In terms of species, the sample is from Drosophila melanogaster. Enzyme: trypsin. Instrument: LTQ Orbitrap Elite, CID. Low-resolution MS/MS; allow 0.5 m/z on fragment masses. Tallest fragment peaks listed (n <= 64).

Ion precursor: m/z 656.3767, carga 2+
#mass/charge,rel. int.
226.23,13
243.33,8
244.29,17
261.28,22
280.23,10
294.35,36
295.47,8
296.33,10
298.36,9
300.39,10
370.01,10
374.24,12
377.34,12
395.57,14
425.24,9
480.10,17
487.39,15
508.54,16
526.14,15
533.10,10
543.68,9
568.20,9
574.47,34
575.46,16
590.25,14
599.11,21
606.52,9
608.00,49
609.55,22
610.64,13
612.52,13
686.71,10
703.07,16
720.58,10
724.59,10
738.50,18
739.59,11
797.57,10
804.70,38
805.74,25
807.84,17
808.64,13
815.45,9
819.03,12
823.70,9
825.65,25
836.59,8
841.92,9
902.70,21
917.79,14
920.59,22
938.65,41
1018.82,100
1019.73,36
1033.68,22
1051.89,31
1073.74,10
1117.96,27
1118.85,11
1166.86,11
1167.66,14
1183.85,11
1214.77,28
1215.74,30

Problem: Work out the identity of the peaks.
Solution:
261.28  y2 +NK
374.24  y3 +L
487.39  y4 +L
574.47  y5 +S
804.70  y7 +TE
917.79  y8 +L
1018.82  y9 +T
1117.96  y10 +V
1214.77  y11 +P
608.00  y11^2+
294.35  b3 +PPV
395.57  b4 +T
508.54  b5 +L
609.55  b6 +T
738.50  b7 +E
825.65  b8 +S
938.65  b9 +L
1051.89  b10 +L
243.33  y2-H2O
244.29  y2-NH3
377.34  b4-H2O
720.58  b7-H2O
920.59  b9-H2O
1033.68  b10-H2O
575.46  y5 isotope
739.59  b7 isotope
805.74  y7 isotope
1019.73  y9 isotope
1118.85  y10 isotope

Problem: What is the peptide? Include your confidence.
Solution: PPVTLTESLLNK
Confidence: very high, 99%

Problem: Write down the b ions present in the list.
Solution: b3, b4, b5, b6, b7, b8, b9 and b10.

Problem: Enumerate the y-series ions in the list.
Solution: y2, y3, y4, y5, y7, y8, y9, y10 and y11.

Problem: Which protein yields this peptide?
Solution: Period circadian protein (per, P07663), residues 766 to 777; number of other genes with the same peptide: 1.